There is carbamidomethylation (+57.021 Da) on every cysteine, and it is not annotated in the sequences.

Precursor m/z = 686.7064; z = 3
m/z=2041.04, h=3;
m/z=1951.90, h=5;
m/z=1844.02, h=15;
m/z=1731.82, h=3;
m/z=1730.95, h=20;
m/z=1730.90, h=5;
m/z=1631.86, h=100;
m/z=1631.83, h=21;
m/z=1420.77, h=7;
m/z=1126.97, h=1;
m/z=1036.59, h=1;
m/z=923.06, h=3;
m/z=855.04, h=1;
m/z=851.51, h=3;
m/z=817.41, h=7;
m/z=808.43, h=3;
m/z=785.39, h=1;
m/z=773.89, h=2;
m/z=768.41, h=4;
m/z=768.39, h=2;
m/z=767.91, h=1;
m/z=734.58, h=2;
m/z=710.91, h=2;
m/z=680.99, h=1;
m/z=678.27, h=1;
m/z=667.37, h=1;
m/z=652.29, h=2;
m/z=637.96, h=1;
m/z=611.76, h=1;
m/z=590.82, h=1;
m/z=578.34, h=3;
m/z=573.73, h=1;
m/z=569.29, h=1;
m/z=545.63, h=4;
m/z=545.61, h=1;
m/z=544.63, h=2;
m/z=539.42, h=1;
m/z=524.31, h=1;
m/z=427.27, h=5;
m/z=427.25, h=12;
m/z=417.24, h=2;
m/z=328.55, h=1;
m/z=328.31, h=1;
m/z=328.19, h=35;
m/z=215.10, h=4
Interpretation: DVLVPNPTWANHIAILER
Conf.: good, 90%
Calculated monoisotopic mass: 2057.1058 Da; Precursor mass error: -4.1 ppm; Bond coverage: 8 of 17; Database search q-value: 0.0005; Stretches of unproven order: D1-V2, P7-W9, A10-N11, H12-I15, L16-R18
Peak annotations:
417.24: y3
851.51: y7
1036.59: y9
1420.77: y12
767.91: y13^2
1631.86: y14
1730.95: y15
1844.02: y16
215.10: b2
328.19: b3
427.25: b4
524.31: b5

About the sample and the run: Protease for the digest: trypsin. Measured on autoflex (CID).